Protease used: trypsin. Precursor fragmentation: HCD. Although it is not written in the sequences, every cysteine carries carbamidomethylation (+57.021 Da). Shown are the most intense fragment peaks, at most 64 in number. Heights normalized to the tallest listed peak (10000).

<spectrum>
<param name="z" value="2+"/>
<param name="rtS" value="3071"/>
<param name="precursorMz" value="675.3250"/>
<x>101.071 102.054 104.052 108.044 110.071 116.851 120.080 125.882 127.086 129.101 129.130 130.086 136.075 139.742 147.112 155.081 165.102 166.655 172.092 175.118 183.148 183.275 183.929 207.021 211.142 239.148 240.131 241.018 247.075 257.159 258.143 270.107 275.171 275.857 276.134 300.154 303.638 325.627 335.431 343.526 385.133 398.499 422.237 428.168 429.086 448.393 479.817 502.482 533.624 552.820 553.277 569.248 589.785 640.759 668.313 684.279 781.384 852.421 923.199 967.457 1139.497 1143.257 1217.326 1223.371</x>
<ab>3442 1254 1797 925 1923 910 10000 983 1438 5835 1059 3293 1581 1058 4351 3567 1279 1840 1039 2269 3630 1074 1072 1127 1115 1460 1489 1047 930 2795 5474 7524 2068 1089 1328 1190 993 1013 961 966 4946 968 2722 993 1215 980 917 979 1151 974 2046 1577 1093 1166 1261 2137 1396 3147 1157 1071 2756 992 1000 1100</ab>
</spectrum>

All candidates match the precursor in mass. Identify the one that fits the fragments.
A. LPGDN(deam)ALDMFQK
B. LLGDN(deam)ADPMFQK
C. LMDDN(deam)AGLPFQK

A
The counts of b and y ions that match are 11 for A, 4 for B and 3 for C.

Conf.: 99%
Marked peaks: {"imm Q": 101.071, "imm M": 104.052, "imm F": 120.080, "y1-H2O": 129.101, "y1-NH3": 130.086, "y1": 147.112, "a2": 183.148, "b2": 211.142, "y2-H2O": 257.159, "y2-NH3": 258.143, "internal PGD": 270.107, "y2": 275.171, "internal N(deam)AL": 300.154, "internal PGDN(deam)": 385.133, "y3": 422.237, "y4": 553.277, "b6": 569.248, "y5": 668.313, "y6": 781.384, "y7": 852.421, "y8": 967.457, "y10": 1139.497}